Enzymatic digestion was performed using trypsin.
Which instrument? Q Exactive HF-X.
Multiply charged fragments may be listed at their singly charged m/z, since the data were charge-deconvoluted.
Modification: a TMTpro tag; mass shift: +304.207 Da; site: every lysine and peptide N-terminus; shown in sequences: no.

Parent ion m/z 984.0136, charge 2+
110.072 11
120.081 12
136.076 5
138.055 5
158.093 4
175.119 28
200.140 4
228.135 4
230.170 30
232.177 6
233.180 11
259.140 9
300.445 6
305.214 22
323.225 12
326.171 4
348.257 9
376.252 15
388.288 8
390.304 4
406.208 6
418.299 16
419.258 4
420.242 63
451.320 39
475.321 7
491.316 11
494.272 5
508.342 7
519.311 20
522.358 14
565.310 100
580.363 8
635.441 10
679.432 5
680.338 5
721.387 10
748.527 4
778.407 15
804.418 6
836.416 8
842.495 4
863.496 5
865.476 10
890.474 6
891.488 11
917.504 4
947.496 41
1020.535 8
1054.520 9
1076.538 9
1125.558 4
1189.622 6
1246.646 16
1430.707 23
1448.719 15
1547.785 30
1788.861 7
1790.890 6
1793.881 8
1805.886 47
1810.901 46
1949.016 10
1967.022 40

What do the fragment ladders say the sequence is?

Taking the precursor at m/z 984.0136 with its charge of 2+, we get a neutral mass of 1966.013 Da.

y series, read from the C-terminus, starting from water plus a proton (19.018):
y1 175.119: +156.101 = R
y ion 494.272: +319.153 = a gap that may be R + Y (this step gives no order)
y ion 565.310: +71.038 = A
y ion 680.338: +115.028 = D
y ion 890.474: +210.136 = a gap that may be L/I + P (this step gives no order)
y ion 947.496: +57.022 = G
y ion 1076.538: +129.042 = E
y ion 1189.622: +113.084 = L/I
y ion 1246.646: +57.024 = G
y ion 1448.719: +202.073 = a gap that may be A + M, or C + V, or D + S (this step gives no order)
y ion 1547.785: +99.066 = V
Gap from the last y ion to MH+: 419.23 = D with the terminal +304.21

b ions in order from the N-terminus, measured from a proton (1.007):
b1 420.242: +419.235 = D with the terminal +304.21
b2 519.311: +99.069 = V
b ion 721.387: +202.076 = a gap that may be A + M, or C + V, or D + S, or T + T (this step gives no order)
b ion 778.407: +57.020 = G
b ion 891.488: +113.081 = L/I
b ion 1020.535: +129.047 = E

So far the sequence reads DV<gap 202.076>GLEG<gap 210.136>DA<gap 319.153>R, with masses in place of the unread parts. Any L could be I.

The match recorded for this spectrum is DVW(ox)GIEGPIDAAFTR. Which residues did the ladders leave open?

W(ox) weighs 202.074, for the gap of 202.076.
PI weighs 210.137, for the gap of 210.136.
AFT weighs 319.153, for the gap of 319.153.
Whole peptide: calculated 1966.012 Da, measured 1966.013.

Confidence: 90%
Fragment matches: 175.119 = y1 | 494.272 = y4 | 565.310 = y5 | 680.338 = y6 | 890.474 = y8 | 947.496 = y9 | 1076.538 = y10 | 1189.622 = y11 | 1246.646 = y12 | 1448.719 = y13 | 1547.785 = y14 | 420.242 = b1 | 519.311 = b2 | 721.387 = b3 | 778.407 = b4 | 891.488 = b5 | 1020.535 = b6 | 158.093 = y1-17 | 259.140 = y2-17 | 406.208 = y3-17 | 1430.707 = y13-18 | 491.316 = a2 | 863.496 = a5 | 1967.022 = prec | 326.171 = PID internal | 120.081 = F immonium | 305.214 = whole tag